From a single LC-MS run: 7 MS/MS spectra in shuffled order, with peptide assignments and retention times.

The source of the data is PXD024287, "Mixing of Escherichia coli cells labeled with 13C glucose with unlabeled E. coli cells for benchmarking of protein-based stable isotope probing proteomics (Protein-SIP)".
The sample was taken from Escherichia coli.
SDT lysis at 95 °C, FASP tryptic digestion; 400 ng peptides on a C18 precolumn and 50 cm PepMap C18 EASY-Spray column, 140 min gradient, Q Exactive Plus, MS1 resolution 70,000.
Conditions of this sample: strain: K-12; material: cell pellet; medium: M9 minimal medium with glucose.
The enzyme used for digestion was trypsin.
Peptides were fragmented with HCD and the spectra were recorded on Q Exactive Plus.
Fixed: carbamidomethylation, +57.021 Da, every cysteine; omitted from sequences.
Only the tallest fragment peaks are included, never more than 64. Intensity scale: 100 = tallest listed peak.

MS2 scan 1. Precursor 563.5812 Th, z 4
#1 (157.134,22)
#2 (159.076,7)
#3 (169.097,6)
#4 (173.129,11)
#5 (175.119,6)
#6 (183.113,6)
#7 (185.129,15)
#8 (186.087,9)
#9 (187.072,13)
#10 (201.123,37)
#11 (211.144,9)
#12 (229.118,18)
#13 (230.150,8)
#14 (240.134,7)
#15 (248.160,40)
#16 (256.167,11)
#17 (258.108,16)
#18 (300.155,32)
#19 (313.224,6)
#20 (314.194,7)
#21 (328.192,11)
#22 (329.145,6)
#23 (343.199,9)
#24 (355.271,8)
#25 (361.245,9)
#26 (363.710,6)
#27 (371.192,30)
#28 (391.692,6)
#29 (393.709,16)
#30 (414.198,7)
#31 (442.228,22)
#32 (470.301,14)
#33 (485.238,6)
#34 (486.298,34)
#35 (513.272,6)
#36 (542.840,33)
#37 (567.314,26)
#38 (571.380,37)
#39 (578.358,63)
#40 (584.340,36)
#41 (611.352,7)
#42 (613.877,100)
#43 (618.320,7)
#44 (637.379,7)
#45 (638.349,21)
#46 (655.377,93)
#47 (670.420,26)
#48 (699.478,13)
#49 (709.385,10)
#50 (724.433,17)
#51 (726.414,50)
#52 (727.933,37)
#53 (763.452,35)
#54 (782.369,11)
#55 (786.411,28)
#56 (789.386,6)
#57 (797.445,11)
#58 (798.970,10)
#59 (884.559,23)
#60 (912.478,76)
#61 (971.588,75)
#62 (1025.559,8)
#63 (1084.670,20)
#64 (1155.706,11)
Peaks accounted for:
248.160	y2+
361.245	y3+
571.380	y5+
699.478	y6+
884.559	y8+
971.588	y9+
486.298	y9++
1084.670	y10+
542.840	y10++
1155.706	y11+
578.358	y11++
613.877	y12++
670.420	y13++
727.933	y14++
763.452	y15++
798.970	y16++
355.271	b3+
470.301	b4+
584.340	b5+
655.377	b6+
328.192	b6++
726.414	b7+
363.710	b7++
797.445	b8+
912.478	b9+
1025.559	b10+
230.150	y2-H2O+
567.314	b5-NH3+
638.349	b6-NH3+
709.385	b7-NH3+
157.134	internal-LA-CO
159.076	internal-AD-CO
173.129	internal-IS-CO
183.113	internal-IS-H2O
185.129	internal-LA
186.087	internal-NA
187.072	internal-AD
201.123	internal-IS
211.144	internal-PL
229.118	internal-LD
256.167	internal-LAA
258.108	internal-AAD
300.155	internal-ADL
329.145	internal-AAAD
343.199	internal-AAIS
371.192	internal-AADL
414.198	internal-LDNA
Sequence: KLLDNAAADLAAISGQKPLITK
Probability: 99%
Alternative assignments: -
Eluted at 85.2 min

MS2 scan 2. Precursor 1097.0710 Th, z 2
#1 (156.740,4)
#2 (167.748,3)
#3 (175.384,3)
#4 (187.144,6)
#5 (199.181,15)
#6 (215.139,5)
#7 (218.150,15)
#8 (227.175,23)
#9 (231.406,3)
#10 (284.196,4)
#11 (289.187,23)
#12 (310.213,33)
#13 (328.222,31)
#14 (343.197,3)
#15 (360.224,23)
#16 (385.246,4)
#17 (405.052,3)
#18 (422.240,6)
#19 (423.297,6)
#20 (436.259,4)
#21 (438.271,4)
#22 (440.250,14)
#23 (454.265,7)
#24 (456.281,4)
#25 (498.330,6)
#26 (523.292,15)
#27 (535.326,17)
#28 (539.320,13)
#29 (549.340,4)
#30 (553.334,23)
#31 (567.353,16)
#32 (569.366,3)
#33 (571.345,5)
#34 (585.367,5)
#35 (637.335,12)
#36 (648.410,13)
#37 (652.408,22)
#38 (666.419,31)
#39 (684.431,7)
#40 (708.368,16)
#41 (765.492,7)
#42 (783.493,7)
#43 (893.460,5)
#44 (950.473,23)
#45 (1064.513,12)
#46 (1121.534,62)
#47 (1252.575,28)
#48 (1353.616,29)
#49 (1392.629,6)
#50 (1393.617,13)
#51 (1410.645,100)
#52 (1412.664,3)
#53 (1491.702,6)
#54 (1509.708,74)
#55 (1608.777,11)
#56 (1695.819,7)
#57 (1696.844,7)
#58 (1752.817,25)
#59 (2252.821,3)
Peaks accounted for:
218.150	y2+
289.187	y3+
360.224	y4+
523.292	y5+
637.335	y6+
708.368	y7+
893.460	y9+
950.473	y10+
1064.513	y11+
1121.534	y12+
1252.575	y13+
1353.616	y14+
1410.645	y15+
1509.708	y16+
1608.777	y17+
1695.819	y18+
1752.817	y19+
227.175	b2+
328.222	b3+
498.330	b5+
585.367	b6+
684.431	b7+
783.493	b8+
343.197	y4-NH3+
1392.629	y15-H2O+
1393.617	y15-NH3+
1491.702	y16-H2O+
310.213	b3-H2O+
423.297	b4-H2O+
567.353	b6-H2O+
666.419	b7-H2O+
765.492	b8-H2O+
199.181	a2+
187.144	internal-IT-CO
215.139	internal-IT
385.246	internal-ITIG
Sequence: IITIGSVVGTMGNGGQANYAAAK
Probability: 99%
Alternative assignments: -
Eluted at 87.5 min

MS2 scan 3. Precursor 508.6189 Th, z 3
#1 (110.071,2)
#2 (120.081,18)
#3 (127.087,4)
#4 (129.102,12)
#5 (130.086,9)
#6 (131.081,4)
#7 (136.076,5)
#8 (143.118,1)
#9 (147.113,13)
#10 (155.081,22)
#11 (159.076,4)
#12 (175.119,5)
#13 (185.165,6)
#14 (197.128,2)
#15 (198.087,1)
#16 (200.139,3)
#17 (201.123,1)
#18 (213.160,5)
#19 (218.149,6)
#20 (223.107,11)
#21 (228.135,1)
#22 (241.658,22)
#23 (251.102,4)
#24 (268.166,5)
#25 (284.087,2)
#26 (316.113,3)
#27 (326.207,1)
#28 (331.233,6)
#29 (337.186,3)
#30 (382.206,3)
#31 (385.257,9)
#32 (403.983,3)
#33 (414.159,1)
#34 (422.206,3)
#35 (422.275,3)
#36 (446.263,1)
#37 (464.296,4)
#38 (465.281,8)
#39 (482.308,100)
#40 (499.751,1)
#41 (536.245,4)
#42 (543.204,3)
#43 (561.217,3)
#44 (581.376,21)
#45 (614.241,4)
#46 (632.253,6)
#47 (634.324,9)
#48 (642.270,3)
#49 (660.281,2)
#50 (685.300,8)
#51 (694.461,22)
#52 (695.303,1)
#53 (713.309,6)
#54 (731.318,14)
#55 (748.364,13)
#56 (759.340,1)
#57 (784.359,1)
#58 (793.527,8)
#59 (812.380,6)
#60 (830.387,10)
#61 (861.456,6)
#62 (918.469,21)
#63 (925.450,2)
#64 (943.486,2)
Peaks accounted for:
175.119	y1+
385.257	y3+
482.308	y4+
241.658	y4++
581.376	y5+
694.461	y6+
793.527	y7+
159.076	b2+
561.217	b6+
632.253	b7+
731.318	b8+
830.387	b9+
464.296	y4-H2O+
465.281	y4-NH3+
198.087	b3-H2O+
414.159	b5-H2O+
543.204	b6-H2O+
614.241	b7-H2O+
713.309	b8-H2O+
812.380	b9-H2O+
131.081	a2+
185.165	internal-VL-CO
197.128	internal-VP
213.160	internal-VL
316.113	internal-DEA
Sequence: ASGTDEAVVLVPPIR
Probability: 99%
Alternative assignments: -
Eluted at 82.6 min

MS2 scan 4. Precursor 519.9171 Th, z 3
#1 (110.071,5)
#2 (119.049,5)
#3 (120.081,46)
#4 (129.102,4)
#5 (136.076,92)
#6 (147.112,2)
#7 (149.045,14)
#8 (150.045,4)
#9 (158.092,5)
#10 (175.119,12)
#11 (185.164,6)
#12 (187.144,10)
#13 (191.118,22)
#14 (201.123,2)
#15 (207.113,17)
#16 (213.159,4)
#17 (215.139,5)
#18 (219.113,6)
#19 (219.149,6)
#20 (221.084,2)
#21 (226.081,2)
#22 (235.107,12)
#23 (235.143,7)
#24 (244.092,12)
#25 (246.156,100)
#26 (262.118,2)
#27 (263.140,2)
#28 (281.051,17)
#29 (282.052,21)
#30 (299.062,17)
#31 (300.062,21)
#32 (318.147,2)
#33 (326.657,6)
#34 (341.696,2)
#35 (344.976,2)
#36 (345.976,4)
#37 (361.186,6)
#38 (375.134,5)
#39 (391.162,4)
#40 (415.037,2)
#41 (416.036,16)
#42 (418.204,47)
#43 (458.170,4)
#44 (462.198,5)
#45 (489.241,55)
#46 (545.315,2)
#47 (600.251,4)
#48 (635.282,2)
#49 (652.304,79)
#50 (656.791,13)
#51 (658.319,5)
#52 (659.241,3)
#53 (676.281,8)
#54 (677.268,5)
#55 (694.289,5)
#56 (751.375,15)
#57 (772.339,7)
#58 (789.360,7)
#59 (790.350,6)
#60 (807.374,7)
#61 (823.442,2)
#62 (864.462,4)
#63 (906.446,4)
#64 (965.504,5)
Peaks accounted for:
175.119	y1+
246.156	y2+
361.186	y3+
418.204	y4+
489.241	y5+
652.304	y6+
326.657	y6++
751.375	y7+
864.462	y8+
965.504	y9+
219.113	b2+
462.198	b4+
694.289	b6+
807.374	b7+
906.446	b8+
158.092	y1-NH3+
635.282	y6-NH3+
318.147	y6-NH3++
676.281	b6-H2O+
677.268	b6-NH3+
789.360	b7-H2O+
790.350	b7-NH3+
191.118	a2+
185.164	internal-LV-CO
187.144	internal-TL-CO
207.113	internal-YA-CO
213.159	internal-LV
215.139	internal-TL
226.081	internal-NE-H2O
235.107	internal-YA
235.143	internal-VY-CO
244.092	internal-NE
262.118	internal-FN
263.140	internal-VY
375.134	internal-NEM
391.162	internal-FNE
120.081	imm F
136.076	imm Y
Sequence: AFNEMTLVYAGDAR
Probability: 99%
Alternative assignments: -
Eluted at 81.8 min

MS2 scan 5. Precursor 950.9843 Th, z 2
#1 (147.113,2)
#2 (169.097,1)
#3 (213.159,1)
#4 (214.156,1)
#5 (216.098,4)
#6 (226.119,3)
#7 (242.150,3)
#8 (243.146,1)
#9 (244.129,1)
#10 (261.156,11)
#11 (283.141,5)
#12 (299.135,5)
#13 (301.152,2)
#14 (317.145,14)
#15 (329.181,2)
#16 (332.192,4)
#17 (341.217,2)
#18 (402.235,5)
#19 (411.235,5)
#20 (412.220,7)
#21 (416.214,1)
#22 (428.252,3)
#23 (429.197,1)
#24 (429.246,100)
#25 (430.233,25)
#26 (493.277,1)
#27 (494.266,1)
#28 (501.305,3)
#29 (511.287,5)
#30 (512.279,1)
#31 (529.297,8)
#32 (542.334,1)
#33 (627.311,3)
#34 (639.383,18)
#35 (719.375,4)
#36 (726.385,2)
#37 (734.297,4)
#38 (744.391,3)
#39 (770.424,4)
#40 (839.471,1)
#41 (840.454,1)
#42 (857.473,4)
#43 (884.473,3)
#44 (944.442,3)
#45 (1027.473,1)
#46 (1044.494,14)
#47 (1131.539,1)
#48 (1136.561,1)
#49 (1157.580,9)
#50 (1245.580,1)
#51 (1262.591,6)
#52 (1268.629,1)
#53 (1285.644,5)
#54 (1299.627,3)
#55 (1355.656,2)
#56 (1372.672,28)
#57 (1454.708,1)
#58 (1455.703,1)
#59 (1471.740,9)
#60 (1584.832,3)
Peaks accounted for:
147.113	y1+
261.156	y2+
332.192	y3+
429.246	y4+
542.334	y5+
639.383	y6+
770.424	y7+
884.473	y8+
1044.494	y9+
1157.580	y10+
1285.644	y11+
1372.672	y12+
1471.740	y13+
1584.832	y14+
317.145	b3+
430.233	b4+
529.297	b5+
744.391	b7+
857.473	b8+
1131.539	b10+
1262.591	b11+
243.146	y2-H2O+
244.129	y2-NH3+
411.235	y4-H2O+
1027.473	y9-NH3+
1268.629	y11-NH3+
1355.656	y12-NH3+
299.135	b3-H2O+
412.220	b4-H2O+
511.287	b5-H2O+
512.279	b5-NH3+
726.385	b7-H2O+
839.471	b8-H2O+
840.454	b8-NH3+
1454.708	b13-H2O+
1455.703	b13-NH3+
402.235	a4+
501.305	a5+
169.097	internal-PA
213.159	internal-LV
214.156	internal-QL-CO
216.098	internal-SQ
242.150	internal-QL
283.141	internal-PAN
329.181	internal-SQL
341.217	internal-QLV
428.252	internal-SQLV
493.277	internal-PIPAN
Sequence: TSQLVSQICNMPIPANK
Probability: 99%
Alternative assignments: -
Eluted at 79.3 min

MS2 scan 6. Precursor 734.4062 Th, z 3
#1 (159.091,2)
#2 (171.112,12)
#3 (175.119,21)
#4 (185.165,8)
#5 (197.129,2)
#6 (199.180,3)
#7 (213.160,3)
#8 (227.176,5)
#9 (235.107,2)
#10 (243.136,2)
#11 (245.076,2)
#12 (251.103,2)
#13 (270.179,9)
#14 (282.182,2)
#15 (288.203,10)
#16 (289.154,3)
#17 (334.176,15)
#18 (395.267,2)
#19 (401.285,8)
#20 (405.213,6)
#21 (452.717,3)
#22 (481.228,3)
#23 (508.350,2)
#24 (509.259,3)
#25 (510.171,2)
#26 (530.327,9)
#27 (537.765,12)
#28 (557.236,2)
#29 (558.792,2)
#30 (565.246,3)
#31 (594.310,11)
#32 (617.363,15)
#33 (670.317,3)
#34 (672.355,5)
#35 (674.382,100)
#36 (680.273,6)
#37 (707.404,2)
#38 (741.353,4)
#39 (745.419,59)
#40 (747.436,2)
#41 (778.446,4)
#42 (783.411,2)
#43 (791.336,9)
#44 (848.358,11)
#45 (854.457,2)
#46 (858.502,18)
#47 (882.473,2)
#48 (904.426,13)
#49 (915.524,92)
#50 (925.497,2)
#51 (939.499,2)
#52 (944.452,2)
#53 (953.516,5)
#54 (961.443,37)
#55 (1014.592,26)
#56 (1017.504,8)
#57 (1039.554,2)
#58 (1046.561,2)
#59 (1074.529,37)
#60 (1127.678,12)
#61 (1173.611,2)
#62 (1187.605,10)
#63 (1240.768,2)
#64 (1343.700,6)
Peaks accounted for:
175.119	y1+
288.203	y2+
401.285	y3+
530.327	y4+
617.363	y5+
674.382	y6+
745.419	y7+
858.502	y8+
915.524	y9+
1014.592	y10+
1127.678	y11+
1240.768	y12+
171.112	b2+
334.176	b3+
405.213	b4+
565.246	b5+
680.273	b6+
848.358	b8+
961.443	b9+
1074.529	b10+
1187.605	b11+
1343.700	b13+
185.165	internal-LV-CO
199.180	internal-LI-CO
213.160	internal-LV
227.176	internal-LI
235.107	internal-YA
270.179	internal-LVG
282.182	internal-PAL
395.267	internal-PALI
508.350	internal-PALIL
Sequence: AVYACDPALILVGLAGSELIR
Probability: 99%
Alternative assignments: -
Eluted at 120.1 min

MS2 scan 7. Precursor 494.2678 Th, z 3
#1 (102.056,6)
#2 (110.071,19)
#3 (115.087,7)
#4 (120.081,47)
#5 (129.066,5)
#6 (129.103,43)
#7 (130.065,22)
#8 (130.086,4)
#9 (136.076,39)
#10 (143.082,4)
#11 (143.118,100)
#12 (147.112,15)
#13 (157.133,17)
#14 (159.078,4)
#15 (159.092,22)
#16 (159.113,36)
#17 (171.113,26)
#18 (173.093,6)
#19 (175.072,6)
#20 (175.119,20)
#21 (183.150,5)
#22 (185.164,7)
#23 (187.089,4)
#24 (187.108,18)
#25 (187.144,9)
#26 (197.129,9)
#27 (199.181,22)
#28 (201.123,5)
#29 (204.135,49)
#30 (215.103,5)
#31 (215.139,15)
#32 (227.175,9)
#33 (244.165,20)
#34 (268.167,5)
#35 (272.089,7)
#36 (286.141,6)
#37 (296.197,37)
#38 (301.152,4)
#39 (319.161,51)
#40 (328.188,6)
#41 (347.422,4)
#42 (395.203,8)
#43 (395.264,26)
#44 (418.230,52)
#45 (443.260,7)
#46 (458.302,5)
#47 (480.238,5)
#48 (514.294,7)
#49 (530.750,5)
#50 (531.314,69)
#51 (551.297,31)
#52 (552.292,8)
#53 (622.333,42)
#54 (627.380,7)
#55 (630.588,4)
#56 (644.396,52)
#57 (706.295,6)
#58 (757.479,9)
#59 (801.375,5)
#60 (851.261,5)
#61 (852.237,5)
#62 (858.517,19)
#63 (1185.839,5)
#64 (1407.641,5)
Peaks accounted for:
147.112	y1+
204.135	y2+
319.161	y3+
418.230	y4+
531.314	y5+
644.396	y6+
757.479	y7+
858.517	y8+
171.113	b2+
286.141	b3+
129.103	y1-H2O+
130.086	y1-NH3+
187.108	y2-NH3+
301.152	y3-H2O+
514.294	y5-NH3+
706.295	b7-H2O+
143.118	a2+
175.072	internal-SS
187.144	internal-TL-CO
197.129	internal-TL-H2O
199.181	internal-LI-CO
215.103	internal-VD
215.139	internal-TL
227.175	internal-LI
328.188	internal-LVD
136.076	imm Y
Sequence: GLDSSYTLILVDGK
Probability: 99%
Alternative assignments: -
Eluted at 92.3 min